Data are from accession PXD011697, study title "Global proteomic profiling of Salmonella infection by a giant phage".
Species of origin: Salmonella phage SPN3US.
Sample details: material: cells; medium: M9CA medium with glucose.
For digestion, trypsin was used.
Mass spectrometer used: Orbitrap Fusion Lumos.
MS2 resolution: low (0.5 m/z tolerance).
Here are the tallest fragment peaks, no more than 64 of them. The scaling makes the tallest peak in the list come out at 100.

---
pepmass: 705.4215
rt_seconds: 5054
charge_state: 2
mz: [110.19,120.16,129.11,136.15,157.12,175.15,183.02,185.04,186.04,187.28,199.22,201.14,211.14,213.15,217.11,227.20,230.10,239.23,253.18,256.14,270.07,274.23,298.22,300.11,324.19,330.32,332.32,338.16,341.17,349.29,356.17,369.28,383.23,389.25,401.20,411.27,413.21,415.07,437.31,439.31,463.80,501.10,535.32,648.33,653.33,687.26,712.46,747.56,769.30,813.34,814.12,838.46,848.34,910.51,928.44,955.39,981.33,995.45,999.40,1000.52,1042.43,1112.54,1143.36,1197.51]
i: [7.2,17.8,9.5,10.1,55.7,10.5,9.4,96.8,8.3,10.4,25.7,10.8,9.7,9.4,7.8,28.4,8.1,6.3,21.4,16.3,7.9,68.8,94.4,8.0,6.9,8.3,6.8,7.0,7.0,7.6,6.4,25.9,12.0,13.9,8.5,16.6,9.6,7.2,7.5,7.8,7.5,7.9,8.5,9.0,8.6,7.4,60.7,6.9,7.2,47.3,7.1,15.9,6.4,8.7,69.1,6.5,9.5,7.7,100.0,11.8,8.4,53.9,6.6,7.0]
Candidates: {"ALLLADTPLIDVR": "99%"}
Monoisotopic mass: 1408.8290 Da
Precursor mass error: -0.4 ppm
Share of listed intensity explained: 62%
Bonds covered: 9 of 12
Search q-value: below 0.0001
Fragment assignments:
- y1, 175.15
- y2, 274.23
- y3, 389.25
- y6, 712.46
- y7, 813.34
- y8, 928.44
- y9, 999.40
- y10, 1112.54
- b2, 185.04
- b3, 298.22
- b4, 411.27
- y2-H2O, 256.14
- y8-H2O, 910.51
- a2, 157.12
- a3, 270.07
- a4, 383.23
- y9 iso1, 1000.52